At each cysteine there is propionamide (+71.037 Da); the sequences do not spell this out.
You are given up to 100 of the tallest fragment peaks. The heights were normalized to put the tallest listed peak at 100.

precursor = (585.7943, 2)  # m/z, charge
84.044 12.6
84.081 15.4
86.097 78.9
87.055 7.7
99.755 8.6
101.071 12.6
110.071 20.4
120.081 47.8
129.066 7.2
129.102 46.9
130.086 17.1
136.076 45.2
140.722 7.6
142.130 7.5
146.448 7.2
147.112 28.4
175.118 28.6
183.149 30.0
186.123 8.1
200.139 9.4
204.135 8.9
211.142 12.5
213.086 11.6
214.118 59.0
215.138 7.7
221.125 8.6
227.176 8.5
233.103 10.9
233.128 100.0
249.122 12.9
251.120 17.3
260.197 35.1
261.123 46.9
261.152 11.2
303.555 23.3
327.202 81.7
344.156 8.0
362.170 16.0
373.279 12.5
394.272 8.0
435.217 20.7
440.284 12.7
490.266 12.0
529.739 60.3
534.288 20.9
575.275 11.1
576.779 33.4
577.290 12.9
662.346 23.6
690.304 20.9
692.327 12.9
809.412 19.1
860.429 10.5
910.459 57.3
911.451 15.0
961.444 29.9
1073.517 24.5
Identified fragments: [(233.128, "a2"), (910.459, "y9"), (120.081, "Imm-F"), (261.123, "b2"), (129.102, "y1-H2O"), (136.076, "Imm-Y"), (576.779, "precursor-H2O 2+"), (147.112, "y1"), (1073.517, "y10"), (662.346, "y7"), (534.288, "y6"), (435.217, "y5"), (809.412, "y8"), (130.086, "y1-NH3"), (362.170, "b3"), (84.081, "Imm-K-NH3"), (577.290, "precursor-NH3 2+"), (249.122, "internal-TF"), (101.071, "Imm-Q"), (84.044, "Imm-Q-NH3"), (261.152, "y3"), (204.135, "y2"), (221.125, "internal-TF-CO"), (186.123, "y2-H2O"), (344.156, "b3-H2O")]
Ranking:
  PYTFQVSSGGK (0.99)
Elemental formula: C53H79N13O17
Theoretical neutral mass: 1169.5717 Da
Precursor error: +2.0 ppm
Matched intensity: 49%
Protein match: Capping protein inhibiting regulator of actin dynamics (CRACD, F1MW73)
Taxon: Bos taurus
Neutral mass: 1169.574 Da
Order not shown by the fragments: none

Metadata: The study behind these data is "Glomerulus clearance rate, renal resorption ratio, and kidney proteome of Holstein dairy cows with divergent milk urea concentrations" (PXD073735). The sample was obtained from Bos taurus. Experimental condition: strain: German Holstein; material: kidney cortex and medulla; medium: total mixed ration, 15% crude protein. Protease: trypsin. Acquisition was done on Q Exactive HF.